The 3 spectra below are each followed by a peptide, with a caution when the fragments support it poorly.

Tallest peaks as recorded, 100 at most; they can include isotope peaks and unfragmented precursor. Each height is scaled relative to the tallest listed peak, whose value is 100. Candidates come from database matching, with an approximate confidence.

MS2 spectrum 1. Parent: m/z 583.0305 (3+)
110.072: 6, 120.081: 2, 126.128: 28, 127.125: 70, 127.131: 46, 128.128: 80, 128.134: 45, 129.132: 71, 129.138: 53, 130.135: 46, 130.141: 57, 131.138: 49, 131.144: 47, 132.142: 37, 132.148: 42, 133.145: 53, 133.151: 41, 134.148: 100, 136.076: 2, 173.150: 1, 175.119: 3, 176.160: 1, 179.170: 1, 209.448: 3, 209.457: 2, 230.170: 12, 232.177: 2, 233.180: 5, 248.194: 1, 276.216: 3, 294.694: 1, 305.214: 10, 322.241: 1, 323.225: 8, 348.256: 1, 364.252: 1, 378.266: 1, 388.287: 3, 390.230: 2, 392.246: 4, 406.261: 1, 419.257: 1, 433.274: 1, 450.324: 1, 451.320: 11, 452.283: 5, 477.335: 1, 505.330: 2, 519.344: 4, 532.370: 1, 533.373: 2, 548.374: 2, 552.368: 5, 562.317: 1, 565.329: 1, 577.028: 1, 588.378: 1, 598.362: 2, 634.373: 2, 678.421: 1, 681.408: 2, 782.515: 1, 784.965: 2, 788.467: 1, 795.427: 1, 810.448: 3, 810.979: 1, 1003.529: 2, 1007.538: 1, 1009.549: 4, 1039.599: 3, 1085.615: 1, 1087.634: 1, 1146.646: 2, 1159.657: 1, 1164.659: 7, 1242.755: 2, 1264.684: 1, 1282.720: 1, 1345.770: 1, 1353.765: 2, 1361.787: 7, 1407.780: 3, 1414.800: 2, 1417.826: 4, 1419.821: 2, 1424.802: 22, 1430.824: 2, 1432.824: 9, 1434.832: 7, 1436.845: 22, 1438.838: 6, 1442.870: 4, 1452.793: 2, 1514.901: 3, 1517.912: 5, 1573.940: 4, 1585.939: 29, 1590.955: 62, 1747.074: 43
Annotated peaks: y1 at 451.320; y2 at 552.368; y3 at 681.408; y4 at 810.448; y5 at 1242.755; y6 2+ at 678.421; b1 at 392.246; b2 at 505.330; b5 2+ at 598.362; a1 at 364.252; a2 at 477.335; precursor-H2O 3+ at 577.028; precursor at 1747.074; tag ion at 305.214; tag reporter at 126.128; tag reporter at 127.125; tag reporter at 127.131; tag reporter at 128.128; tag reporter at 128.134; tag reporter at 129.132; tag reporter at 129.138; tag reporter at 130.135; tag reporter at 130.141; tag reporter at 131.138; tag reporter at 131.144; tag reporter at 132.142; tag reporter at 132.148; tag reporter at 133.145; tag reporter at 133.151; tag reporter at 134.148
Likeliest peptide: [+304.2071]-SIK[+304.2071]EETK[+304.2071]
Estimated confidence: 0.90

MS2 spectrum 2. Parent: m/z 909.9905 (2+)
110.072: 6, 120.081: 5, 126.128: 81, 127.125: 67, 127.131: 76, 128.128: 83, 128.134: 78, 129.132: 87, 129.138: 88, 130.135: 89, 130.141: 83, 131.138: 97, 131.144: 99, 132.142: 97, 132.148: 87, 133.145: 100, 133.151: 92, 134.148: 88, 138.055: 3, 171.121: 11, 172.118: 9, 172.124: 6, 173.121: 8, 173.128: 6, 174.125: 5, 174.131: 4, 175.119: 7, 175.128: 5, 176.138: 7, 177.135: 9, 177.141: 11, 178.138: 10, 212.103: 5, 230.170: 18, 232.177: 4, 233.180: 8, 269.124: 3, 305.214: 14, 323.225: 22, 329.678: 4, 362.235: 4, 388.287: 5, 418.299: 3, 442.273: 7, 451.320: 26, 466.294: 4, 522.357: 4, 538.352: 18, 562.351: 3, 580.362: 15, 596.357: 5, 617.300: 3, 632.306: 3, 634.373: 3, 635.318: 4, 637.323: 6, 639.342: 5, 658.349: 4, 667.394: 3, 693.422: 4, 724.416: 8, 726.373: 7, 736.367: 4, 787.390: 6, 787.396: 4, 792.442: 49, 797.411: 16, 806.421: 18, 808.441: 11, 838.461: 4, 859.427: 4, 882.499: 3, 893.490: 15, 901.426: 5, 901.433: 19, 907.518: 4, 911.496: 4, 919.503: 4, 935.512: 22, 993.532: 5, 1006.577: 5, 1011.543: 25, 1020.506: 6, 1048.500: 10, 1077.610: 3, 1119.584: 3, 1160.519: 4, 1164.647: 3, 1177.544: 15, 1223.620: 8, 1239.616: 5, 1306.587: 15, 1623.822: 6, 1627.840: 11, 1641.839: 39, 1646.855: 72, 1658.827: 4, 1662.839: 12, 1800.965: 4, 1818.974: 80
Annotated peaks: no assignments
Likeliest peptide: unidentified

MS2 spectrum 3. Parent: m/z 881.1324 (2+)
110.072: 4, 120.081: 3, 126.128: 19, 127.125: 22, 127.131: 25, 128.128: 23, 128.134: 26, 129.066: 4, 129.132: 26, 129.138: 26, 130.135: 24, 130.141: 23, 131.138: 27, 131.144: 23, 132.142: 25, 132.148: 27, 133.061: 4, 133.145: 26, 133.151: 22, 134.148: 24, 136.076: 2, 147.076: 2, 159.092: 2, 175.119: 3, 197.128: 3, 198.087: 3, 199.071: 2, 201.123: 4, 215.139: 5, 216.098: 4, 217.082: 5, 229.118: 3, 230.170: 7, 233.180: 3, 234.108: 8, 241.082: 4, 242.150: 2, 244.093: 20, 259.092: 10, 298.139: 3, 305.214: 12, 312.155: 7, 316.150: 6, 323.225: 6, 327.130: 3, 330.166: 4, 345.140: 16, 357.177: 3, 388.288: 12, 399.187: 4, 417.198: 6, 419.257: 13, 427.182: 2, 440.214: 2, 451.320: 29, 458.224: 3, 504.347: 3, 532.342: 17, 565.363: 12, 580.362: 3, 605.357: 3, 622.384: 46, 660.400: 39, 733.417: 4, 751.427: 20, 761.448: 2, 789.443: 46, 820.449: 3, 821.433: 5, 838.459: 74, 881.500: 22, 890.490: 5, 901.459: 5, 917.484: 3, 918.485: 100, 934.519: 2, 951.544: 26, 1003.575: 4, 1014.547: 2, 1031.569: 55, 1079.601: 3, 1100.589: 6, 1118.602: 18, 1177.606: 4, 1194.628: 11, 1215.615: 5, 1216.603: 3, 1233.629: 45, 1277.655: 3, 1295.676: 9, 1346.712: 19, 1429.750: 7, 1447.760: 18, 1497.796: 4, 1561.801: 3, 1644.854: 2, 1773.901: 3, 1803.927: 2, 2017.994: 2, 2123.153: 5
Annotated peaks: no assignments
Likeliest peptide: no peptide assigned

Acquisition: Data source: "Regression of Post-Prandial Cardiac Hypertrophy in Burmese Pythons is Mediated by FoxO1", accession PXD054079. Derived from Python bivittatus. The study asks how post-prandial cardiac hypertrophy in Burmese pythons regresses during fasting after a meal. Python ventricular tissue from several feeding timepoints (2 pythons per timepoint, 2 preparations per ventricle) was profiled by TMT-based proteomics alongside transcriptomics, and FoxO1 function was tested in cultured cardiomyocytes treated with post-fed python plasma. Digested with trypsin. Source instrument: Q Exactive HF-X. The software merged each recognised isotope cluster into one peak at charge 1.